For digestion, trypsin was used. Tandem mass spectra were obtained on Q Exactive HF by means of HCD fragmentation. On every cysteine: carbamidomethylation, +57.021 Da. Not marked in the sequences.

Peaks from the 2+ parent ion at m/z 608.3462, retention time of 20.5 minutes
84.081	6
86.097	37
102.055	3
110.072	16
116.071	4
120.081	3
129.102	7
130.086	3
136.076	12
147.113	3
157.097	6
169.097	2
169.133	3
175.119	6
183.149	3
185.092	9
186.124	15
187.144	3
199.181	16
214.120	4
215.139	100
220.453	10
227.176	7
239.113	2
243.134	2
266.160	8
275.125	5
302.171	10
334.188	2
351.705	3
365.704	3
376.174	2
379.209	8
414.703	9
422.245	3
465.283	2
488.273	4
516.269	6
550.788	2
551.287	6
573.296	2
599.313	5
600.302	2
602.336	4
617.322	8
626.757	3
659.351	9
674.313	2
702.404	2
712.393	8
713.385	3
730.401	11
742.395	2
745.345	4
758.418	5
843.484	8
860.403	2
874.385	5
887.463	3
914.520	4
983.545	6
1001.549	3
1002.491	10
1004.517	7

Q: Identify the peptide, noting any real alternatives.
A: IQHHTLLASPV [firm, 99%]

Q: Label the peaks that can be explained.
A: 215.139 [y2]; 302.171 [y3]; 379.209 [b3]; 516.269 [b4]; 617.322 [b5]; 730.401 [b6]; 365.704 [b6^2+]; 843.484 [b7]; 422.245 [b7^2+]; 914.520 [b8]; 1001.549 [b9]; 712.393 [b6-H2O]; 983.545 [b9-H2O]; 488.273 [a4]; 702.404 [a6]; 157.097 [SP-CO internal]; 185.092 [SP internal]; 199.181 [LL-CO internal]; 227.176 [LL internal]; 239.113 [HT internal]; 275.125 [HH internal]; 376.174 [HHT internal]; 465.283 [HTLL internal]; 86.097 [imm(L/I)]; 110.072 [imm(H)]

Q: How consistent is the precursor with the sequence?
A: Error in ppm: +0.6 (calculated m/z 608.3459).

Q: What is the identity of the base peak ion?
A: It is y2 at m/z 215.139: the last 2 residues (PV), charge 1+.

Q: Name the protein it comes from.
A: Alpha-2-macroglobulin (A2M, Q7SIH1, Bos taurus), residues 699 to 709.